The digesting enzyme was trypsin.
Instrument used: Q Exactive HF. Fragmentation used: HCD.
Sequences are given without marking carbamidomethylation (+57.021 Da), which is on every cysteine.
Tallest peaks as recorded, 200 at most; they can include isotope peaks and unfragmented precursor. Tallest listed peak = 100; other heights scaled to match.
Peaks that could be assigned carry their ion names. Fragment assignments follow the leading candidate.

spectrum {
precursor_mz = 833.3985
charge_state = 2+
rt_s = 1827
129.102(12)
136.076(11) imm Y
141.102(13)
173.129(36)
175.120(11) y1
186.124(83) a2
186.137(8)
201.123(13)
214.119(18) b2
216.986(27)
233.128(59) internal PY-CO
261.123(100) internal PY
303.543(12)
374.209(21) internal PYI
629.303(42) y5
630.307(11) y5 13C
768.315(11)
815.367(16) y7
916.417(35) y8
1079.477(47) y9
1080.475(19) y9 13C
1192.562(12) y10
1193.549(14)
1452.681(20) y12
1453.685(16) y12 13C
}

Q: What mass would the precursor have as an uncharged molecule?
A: It comes to 1664.782 Da, via (m/z − 1.00728) × 2.

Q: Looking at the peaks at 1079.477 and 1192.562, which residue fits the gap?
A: Observed 113.085, residue mass 113.084, matched to leucine or isoleucine (L/I).

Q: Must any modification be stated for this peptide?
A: Negative.

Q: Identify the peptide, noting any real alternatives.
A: NVPYIYTADGYSFR
Confidence in the match: 99%

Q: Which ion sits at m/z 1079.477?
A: That peak, m/z 1079.477, is y9: the last 9 residues (YTADGYSFR), charge 1+.

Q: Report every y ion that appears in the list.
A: y1, y5, y7, y8, y9, y10 and y12.

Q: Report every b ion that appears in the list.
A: b2.

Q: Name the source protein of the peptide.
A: Uncharacterized protein (H312_03104, A0A059EXN5), residues 135 to 148.